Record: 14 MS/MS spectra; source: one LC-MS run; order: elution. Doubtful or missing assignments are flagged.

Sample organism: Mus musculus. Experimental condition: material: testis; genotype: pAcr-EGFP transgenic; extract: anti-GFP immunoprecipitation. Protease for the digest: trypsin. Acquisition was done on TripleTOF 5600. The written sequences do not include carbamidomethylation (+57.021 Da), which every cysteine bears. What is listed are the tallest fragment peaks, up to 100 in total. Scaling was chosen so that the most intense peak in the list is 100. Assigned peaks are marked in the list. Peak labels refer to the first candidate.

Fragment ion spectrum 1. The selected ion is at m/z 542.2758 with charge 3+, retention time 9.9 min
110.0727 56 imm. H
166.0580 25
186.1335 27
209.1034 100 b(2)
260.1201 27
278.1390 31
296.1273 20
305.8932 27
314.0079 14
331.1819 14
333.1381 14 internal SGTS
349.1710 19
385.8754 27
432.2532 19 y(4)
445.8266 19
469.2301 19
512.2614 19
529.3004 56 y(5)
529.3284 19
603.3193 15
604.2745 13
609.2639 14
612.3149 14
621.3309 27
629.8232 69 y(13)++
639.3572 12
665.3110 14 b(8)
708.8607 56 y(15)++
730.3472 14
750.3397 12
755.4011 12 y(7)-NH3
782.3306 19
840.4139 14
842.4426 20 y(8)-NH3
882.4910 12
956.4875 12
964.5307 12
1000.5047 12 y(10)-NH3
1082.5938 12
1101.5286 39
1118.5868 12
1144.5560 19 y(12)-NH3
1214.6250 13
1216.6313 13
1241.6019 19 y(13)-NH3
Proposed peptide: AHSAPGSGTSSRPGSIR, high, 90%

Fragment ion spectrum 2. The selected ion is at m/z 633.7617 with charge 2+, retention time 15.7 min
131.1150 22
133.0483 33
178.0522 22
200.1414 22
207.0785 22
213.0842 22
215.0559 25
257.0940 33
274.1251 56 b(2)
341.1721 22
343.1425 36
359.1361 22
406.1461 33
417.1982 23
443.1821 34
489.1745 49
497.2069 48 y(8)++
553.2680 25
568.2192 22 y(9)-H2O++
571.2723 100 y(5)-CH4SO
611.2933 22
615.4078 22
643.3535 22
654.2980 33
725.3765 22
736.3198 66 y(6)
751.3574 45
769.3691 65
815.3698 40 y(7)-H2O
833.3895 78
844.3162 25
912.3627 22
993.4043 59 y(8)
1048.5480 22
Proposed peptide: ICCPTPDM(+15.99)EK, high, 90%

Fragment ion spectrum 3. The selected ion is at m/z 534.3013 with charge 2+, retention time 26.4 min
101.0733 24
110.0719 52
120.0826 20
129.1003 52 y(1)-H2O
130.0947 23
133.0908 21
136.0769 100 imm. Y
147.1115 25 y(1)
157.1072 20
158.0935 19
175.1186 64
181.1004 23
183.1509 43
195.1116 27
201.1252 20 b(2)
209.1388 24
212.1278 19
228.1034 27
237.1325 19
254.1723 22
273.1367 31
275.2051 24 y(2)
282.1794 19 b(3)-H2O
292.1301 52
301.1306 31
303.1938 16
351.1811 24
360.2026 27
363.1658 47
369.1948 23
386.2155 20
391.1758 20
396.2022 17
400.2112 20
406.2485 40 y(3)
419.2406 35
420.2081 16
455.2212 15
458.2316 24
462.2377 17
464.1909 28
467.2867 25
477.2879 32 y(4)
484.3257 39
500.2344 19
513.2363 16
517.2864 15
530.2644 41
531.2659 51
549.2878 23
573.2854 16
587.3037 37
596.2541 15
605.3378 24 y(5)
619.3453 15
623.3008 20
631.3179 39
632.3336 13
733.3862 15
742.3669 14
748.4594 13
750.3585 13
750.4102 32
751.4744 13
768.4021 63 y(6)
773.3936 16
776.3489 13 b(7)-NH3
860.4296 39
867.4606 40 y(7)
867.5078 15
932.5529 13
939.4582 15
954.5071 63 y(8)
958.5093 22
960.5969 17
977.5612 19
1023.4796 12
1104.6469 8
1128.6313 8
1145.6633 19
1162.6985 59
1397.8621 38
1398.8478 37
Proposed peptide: LSVYQAMKK, very high, 99%

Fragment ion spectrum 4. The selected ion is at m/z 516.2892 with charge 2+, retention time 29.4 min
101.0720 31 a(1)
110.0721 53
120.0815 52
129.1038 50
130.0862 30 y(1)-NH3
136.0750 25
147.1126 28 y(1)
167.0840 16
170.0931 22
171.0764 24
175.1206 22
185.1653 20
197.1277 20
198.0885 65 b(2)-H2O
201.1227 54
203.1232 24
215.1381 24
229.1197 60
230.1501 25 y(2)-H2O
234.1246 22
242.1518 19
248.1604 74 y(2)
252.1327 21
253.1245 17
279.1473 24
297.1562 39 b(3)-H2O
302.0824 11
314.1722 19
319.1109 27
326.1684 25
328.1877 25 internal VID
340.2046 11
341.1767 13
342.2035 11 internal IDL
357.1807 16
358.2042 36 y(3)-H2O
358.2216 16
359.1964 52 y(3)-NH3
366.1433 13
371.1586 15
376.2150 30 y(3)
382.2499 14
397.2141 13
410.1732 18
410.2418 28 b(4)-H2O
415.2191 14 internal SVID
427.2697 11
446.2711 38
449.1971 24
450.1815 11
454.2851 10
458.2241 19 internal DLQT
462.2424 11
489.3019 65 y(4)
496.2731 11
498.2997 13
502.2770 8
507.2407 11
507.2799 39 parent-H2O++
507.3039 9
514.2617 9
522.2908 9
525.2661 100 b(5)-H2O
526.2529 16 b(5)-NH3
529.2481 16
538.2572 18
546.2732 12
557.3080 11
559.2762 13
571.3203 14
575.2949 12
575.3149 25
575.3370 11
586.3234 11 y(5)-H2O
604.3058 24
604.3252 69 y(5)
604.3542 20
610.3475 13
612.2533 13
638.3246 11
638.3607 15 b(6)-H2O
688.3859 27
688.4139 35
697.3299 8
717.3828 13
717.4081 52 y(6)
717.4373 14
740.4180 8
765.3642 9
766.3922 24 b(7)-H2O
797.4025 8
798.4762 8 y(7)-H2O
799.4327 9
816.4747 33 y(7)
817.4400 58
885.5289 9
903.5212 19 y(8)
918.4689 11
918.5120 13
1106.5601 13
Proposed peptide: QSVIDLQTK, very high, 99%

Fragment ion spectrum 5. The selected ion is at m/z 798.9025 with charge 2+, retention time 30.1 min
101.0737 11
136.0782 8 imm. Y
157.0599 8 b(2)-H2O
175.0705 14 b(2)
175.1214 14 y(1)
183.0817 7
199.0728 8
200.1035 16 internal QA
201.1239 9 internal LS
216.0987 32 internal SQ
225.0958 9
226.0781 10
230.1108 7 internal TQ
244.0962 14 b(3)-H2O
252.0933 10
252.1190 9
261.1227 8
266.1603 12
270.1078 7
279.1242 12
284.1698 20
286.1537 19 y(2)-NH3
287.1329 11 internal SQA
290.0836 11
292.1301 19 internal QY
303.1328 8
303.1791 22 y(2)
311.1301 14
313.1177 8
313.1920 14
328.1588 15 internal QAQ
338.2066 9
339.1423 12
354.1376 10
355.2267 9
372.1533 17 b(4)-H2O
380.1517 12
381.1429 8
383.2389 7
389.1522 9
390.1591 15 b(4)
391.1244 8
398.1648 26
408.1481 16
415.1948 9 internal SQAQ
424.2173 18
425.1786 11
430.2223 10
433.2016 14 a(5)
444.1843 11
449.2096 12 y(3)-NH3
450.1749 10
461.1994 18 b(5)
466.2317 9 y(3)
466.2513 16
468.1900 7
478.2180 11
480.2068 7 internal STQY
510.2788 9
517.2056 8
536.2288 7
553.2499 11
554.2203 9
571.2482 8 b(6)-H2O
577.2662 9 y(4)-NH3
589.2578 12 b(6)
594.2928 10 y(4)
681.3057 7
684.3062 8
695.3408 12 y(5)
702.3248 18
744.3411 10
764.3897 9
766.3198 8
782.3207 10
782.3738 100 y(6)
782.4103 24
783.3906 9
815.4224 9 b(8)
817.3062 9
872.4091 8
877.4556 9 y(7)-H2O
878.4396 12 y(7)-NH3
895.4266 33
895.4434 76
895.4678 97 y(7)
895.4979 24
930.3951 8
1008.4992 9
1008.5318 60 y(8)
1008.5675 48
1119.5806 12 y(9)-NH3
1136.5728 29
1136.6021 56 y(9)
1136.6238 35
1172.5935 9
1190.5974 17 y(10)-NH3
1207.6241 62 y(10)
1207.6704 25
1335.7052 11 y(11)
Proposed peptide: SSSQAQILSTQYQR, very high, 99%

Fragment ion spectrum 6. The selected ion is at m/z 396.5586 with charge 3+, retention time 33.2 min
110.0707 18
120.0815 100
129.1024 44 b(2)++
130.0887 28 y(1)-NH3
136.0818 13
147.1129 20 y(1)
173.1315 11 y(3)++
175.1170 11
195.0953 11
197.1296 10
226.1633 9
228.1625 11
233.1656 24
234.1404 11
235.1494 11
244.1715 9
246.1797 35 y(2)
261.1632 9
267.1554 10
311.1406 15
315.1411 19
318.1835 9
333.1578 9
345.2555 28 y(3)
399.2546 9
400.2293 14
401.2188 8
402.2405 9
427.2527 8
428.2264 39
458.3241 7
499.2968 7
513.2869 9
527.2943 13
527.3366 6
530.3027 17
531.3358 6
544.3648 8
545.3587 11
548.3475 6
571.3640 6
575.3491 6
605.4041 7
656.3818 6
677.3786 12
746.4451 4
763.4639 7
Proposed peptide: KKGDPDTTVVK, high, 90%

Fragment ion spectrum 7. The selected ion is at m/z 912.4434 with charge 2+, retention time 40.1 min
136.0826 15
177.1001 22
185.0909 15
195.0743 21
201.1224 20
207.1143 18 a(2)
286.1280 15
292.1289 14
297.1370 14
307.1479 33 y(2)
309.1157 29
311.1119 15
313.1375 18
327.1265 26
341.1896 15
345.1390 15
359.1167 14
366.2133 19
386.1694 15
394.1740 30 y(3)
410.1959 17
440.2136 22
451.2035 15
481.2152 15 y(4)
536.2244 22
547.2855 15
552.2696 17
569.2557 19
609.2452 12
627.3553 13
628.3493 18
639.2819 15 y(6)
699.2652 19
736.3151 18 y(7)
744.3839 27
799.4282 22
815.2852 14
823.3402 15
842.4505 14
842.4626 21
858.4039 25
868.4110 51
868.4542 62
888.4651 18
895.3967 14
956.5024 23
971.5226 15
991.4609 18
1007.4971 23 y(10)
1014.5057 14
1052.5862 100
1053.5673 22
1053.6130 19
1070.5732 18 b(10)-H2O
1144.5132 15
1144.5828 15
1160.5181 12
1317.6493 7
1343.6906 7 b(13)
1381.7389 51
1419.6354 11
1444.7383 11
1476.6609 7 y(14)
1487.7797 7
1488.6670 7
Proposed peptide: YALGFQHALSPSASSCK, high, 90%

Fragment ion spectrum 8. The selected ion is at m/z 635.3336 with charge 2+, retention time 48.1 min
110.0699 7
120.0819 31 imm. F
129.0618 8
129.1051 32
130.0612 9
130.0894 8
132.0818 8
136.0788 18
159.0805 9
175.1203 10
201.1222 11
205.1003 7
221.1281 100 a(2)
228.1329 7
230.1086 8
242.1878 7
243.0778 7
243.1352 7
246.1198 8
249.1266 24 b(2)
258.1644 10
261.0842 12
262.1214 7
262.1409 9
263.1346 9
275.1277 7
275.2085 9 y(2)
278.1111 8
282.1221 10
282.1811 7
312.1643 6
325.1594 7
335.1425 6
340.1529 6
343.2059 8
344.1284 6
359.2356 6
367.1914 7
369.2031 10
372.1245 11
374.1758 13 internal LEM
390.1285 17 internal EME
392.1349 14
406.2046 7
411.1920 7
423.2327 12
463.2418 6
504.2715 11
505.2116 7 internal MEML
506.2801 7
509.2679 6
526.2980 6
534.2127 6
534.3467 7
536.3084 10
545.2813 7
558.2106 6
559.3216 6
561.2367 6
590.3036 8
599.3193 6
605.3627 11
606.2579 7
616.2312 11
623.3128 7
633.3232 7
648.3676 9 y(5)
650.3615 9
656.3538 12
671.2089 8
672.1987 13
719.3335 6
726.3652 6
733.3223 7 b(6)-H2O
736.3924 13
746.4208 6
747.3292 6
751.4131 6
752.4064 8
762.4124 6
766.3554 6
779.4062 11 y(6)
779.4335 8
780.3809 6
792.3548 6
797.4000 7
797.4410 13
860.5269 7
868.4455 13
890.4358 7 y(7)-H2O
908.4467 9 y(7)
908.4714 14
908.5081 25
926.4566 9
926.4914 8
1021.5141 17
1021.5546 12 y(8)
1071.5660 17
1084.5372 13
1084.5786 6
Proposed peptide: TFLEMEMLKK, very high, 98%

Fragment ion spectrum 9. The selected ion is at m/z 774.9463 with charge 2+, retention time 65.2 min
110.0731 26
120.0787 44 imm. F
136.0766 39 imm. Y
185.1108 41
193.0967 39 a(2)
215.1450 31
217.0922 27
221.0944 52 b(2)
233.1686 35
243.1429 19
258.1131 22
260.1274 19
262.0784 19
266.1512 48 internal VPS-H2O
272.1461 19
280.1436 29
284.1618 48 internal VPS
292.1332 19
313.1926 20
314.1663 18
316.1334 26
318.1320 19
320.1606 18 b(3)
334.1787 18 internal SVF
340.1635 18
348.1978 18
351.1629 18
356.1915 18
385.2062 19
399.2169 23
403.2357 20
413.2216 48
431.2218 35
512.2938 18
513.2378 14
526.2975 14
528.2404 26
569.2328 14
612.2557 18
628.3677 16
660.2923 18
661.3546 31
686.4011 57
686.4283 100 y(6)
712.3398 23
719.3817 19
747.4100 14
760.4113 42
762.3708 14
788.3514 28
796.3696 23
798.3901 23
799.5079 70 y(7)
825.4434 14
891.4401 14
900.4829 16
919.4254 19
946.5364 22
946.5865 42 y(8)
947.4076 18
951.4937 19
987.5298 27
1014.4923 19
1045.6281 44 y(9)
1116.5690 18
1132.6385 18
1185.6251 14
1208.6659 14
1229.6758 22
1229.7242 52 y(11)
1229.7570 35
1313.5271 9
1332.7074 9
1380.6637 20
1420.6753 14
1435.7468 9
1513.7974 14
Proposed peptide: GYVPSVFIPISTIR, high, 90%

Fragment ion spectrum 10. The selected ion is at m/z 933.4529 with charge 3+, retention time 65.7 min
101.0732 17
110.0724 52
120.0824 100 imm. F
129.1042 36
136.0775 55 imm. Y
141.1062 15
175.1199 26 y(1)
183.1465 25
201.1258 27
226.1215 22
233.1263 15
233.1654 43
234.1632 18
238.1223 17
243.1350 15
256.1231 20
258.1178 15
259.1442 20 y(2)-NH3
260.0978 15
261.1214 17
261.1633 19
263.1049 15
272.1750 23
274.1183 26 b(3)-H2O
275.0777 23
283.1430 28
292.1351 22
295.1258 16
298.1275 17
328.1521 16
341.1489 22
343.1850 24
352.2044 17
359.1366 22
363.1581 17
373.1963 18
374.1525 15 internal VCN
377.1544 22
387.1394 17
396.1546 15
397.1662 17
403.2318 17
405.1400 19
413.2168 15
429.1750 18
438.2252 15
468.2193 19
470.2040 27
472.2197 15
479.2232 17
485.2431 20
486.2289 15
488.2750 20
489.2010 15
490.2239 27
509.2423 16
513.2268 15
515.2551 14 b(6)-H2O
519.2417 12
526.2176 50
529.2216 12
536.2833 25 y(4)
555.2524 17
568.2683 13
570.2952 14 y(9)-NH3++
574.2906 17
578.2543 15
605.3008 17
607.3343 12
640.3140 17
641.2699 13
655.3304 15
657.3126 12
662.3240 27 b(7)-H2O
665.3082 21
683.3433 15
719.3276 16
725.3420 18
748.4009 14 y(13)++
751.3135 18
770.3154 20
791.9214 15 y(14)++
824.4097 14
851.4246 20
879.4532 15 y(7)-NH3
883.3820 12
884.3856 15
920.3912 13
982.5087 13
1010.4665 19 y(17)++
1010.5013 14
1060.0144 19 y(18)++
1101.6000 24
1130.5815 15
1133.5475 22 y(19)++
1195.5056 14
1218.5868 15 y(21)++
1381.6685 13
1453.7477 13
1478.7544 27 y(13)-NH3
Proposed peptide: GFSAGLFVCNYSPAGNFIGFRPYTR, high, 90%

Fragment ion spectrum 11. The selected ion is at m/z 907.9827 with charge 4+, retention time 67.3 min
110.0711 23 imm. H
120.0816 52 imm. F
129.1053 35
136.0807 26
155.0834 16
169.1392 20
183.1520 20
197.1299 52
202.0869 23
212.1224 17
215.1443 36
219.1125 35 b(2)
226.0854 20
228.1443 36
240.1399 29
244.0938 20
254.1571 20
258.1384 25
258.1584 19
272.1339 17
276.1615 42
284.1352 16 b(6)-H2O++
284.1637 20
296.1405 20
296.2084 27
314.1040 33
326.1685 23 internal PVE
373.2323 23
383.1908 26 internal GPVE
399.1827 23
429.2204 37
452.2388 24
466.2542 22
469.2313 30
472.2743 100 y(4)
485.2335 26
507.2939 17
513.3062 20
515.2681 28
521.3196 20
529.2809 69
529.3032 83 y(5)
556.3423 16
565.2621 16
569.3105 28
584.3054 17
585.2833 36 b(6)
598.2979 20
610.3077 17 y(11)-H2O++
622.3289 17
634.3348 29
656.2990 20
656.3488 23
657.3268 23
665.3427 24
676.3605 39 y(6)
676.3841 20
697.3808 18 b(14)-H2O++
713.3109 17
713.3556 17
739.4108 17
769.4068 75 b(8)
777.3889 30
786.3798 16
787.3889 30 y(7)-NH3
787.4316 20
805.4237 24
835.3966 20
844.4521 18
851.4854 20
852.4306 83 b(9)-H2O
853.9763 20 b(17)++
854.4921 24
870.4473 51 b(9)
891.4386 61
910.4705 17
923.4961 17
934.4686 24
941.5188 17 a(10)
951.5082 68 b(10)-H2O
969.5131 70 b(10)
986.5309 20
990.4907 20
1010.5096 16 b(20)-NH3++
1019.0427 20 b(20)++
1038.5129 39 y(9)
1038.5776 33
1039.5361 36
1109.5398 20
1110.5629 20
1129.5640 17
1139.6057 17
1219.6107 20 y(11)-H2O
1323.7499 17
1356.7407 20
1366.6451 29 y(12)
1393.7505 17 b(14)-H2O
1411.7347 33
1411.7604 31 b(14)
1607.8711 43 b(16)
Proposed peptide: FATHGAALTVKNLSPVVSNELLEQAFSQFGPVEK, high, 90%

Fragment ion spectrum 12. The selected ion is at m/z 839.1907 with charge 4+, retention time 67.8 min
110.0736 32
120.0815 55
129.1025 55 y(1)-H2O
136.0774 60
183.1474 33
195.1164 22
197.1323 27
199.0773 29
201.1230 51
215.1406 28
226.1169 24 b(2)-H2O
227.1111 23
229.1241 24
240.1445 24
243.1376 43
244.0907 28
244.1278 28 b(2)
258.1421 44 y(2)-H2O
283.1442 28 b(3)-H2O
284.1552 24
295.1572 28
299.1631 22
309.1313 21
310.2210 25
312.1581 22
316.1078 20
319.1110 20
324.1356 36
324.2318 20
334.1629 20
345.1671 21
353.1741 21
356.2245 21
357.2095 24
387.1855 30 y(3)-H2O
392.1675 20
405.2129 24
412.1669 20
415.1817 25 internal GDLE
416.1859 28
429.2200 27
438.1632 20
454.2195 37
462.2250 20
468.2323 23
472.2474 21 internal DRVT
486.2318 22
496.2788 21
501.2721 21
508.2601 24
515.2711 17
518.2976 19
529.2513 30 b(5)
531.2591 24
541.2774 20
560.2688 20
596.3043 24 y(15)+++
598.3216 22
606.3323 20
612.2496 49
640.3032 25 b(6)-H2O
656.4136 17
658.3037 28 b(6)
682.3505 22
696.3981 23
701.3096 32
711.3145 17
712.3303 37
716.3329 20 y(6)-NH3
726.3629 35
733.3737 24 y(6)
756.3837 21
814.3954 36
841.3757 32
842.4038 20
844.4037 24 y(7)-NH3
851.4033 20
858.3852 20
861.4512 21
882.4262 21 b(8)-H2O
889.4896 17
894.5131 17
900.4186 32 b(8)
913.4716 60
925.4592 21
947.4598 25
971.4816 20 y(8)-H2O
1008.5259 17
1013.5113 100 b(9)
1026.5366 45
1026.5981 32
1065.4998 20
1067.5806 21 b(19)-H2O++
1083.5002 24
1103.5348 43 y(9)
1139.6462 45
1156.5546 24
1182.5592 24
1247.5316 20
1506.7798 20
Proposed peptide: DKGDLELEIIVLNDRVTDLVNQQQSLEEK, high, 90%

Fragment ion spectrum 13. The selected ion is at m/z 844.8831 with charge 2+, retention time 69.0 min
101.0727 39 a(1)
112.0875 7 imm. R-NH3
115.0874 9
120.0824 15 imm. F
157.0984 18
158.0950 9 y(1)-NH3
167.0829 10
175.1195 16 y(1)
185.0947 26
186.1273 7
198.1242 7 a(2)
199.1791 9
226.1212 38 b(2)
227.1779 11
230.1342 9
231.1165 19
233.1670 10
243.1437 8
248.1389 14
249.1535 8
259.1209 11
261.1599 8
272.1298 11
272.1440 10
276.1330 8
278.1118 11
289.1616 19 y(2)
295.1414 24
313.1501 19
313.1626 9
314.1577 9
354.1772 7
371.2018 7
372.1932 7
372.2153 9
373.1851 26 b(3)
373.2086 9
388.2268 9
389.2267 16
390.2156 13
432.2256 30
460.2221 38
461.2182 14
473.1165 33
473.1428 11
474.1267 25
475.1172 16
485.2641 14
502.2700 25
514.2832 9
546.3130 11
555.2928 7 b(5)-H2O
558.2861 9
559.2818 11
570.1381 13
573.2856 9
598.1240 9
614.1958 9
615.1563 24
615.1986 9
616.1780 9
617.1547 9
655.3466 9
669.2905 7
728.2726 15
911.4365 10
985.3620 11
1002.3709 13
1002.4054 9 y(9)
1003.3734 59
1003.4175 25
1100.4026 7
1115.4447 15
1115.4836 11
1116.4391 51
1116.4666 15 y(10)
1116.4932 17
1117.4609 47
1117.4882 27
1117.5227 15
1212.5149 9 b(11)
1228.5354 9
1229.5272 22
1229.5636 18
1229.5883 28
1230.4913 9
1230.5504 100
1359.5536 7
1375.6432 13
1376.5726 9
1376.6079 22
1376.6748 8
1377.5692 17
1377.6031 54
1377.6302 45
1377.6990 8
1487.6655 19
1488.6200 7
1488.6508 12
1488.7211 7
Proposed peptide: QPFTVNSM(+15.99)SGFGMNR, moderate, 80%; or QPFTVNSMSGFGM(+15.99)NR, very low, 10%

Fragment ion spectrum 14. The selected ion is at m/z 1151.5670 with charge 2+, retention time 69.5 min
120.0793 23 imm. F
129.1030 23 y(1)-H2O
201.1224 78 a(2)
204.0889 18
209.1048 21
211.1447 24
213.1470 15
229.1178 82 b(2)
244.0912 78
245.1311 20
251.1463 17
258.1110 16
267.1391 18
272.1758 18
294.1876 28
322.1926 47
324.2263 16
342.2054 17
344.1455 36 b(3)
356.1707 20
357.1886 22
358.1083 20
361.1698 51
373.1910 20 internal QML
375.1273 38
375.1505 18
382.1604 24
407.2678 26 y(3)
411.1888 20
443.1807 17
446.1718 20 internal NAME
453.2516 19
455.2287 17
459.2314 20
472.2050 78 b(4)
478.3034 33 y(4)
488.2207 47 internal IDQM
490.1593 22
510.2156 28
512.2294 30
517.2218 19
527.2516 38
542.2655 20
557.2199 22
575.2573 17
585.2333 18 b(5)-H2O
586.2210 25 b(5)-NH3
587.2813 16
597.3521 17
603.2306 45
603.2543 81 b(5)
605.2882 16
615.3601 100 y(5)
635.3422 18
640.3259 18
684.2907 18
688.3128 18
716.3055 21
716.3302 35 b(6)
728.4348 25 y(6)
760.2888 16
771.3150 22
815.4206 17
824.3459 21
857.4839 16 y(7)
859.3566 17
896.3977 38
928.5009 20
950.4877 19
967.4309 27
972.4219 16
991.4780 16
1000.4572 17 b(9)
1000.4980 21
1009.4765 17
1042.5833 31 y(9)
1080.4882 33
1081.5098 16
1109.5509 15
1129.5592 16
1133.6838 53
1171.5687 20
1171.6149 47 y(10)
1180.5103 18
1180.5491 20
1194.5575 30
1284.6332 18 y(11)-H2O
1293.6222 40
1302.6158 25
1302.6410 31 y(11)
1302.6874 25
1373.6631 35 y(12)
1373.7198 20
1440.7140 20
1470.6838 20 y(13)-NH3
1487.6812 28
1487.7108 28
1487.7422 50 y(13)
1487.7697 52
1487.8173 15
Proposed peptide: DIDQMLVNAMENAEIHAIFK, very high, 99%